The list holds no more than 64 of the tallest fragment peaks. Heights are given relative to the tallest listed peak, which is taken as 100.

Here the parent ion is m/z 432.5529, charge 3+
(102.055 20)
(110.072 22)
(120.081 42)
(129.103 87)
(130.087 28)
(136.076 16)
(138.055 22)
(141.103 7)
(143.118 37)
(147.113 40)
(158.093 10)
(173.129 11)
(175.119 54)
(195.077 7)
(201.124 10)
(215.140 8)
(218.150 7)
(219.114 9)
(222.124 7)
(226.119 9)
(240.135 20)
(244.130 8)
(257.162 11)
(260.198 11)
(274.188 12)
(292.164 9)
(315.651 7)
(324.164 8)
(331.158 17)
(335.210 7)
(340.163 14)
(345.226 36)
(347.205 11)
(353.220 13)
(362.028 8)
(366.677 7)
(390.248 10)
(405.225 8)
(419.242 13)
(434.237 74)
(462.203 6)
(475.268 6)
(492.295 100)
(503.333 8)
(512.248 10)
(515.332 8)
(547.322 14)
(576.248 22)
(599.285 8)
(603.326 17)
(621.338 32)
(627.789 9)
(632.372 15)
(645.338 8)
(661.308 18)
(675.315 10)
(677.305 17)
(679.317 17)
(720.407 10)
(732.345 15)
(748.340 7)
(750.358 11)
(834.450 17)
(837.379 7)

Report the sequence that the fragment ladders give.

At charge 3+, a precursor m/z of 432.5529 gives a neutral mass of 1294.637 Da.

Reading the y ions from the C-terminus, with water plus a proton (19.018) as the start:
y1 175.119: +156.101 = R
y2 274.188: +99.069 = V
y3 345.226: +71.038 = A
y4 492.295: +147.069 = F
y5 621.338: +129.043 = E
y6 720.407: +99.069 = V
y7 834.450: +114.043 = N
Delta (MH+ - last y): 461.19 = a stretch of undetermined residues

For the b series, read from the N-terminus and start from a proton (1.007):
b(n) 462.203: +461.196 = a stretch of undetermined residues
b(n) 576.248: +114.045 = N
b(n) 675.315: +99.067 = V

So far the sequence reads <461.196>NVEFAVR, with masses in place of the unread parts.

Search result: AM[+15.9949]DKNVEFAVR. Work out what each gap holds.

461.196 = AM[+15.9949]DK (calculated 461.194)
Total: 1294.634 Da calculated, 1294.637 Da from the precursor.

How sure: 99%
Peak annotations:
E immonium	102.055
F immonium	120.081
y1-17	158.093
y1	175.119
y2-17	257.162
y2	274.188
y3	345.226
b4	462.203
y4-17	475.268
y4	492.295
b5-64	512.248
b5	576.248
y5-18	603.326
y5	621.338
b6	675.315
y6	720.407
y7	834.450